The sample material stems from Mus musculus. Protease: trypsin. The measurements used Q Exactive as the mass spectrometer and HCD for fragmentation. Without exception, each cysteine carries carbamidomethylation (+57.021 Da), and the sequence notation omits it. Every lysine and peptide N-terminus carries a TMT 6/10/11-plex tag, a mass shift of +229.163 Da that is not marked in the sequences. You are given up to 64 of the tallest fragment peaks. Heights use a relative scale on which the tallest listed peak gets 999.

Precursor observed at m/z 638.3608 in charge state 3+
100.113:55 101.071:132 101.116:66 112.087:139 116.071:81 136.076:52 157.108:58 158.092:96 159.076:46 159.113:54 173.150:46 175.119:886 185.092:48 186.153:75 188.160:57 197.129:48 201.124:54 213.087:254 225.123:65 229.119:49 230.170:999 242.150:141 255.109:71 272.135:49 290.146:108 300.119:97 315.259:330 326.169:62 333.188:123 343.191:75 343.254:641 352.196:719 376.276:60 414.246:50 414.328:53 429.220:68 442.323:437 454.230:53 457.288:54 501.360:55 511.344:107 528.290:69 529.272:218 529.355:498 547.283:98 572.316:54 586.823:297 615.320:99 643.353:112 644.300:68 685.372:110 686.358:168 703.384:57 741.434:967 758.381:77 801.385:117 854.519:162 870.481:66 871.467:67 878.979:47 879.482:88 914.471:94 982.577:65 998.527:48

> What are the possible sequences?
IVSPDLQLDASVRDR
Match probability: 99%

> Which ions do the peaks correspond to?
101.07 (immonium Q), 112.09 (immonium R-NH3), 157.11 (y1-H2O), 158.09 (y1-NH3), 159.08 (int(AS)), 175.12 (y1), 185.09 (int(SP)), 201.12 (int(DL-CO)), 213.09 (int(PD)), 229.12 (int(DL)), 230.17 (whole tag), 242.15 (int(LQ)), 272.14 (y2-H2O), 290.15 (y2), 300.12 (int(SPD)), 315.26 (a1), 326.17 (int(PDL)), 343.19 (y6-H2O(2+)), 343.25 (b1), 352.20 (y6(2+)), 414.25 (int(ASVR)), 414.33 (a2), 429.22 (y3-NH3), 442.32 (b2), 454.23 (int(PDLQ)), 501.36 (a3), 511.34 (b3-H2O), 528.29 (y4-NH3), 529.36 (b3), 586.82 (y10(2+)), 615.32 (y5-NH3), 685.37 (y6-H2O), 686.36 (y6-NH3), 703.38 (y6), 741.43 (b5), 801.39 (y7-NH3), 854.52 (b6), 914.47 (y8-NH3), 982.58 (b7)

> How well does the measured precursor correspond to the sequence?
Referenced to the computed m/z of 638.3600, the error is +1.3 ppm.